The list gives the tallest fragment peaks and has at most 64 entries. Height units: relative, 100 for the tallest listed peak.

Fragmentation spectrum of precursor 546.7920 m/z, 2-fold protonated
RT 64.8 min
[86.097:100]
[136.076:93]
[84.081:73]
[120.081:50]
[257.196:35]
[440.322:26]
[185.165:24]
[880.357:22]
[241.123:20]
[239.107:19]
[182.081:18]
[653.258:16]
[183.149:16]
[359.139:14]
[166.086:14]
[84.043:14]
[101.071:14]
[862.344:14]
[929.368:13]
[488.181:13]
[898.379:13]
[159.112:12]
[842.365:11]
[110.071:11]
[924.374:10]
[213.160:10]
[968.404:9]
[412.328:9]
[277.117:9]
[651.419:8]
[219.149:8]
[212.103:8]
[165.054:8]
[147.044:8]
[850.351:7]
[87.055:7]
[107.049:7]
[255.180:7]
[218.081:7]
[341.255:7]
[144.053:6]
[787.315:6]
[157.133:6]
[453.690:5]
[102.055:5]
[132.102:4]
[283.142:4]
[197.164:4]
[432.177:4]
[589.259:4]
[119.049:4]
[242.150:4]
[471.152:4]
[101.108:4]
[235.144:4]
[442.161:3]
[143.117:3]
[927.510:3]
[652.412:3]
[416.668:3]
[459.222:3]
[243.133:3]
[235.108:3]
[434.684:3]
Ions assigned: 84.043 -> imm E-H2O | 84.081 -> imm K-NH3 | 86.097 -> imm L/I | 87.055 -> imm N | 101.108 -> a(1) | 102.055 -> imm E | 120.081 -> imm F | 166.086 -> y(1) | 277.117 -> y(2)-H2O | 341.255 -> b(3) | 359.139 -> internal-PNM[Oxidation] | 412.328 -> a(4) | 440.322 -> b(4) | 442.161 -> y(3) | 488.181 -> internal-PNM[Oxidation]E | 589.259 -> y(5)-CH4SO | 651.419 -> b(6) | 653.258 -> y(5)
Top hit: KVIVPNM[Oxidation]EF
Confidence: high, 98%
Chemical formula: C50H81N11O14S
Theoretical neutral mass: 1091.5685 Da
Intensity explained: 43%
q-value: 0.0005
Protein: Exportin-2 (CSE1L, P55060)
Observed mass: 1091.569 Da
Residues the ladder does not order: K1-I3, P5-N6, M7-E8

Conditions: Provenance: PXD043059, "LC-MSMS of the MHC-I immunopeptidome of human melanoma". The sample derives from Homo sapiens. Experimental condition: extract: MHC class I immunoprecipitated peptides. The peptides under study were measured in the absence of a protease digestion step. The data come from orbitrap.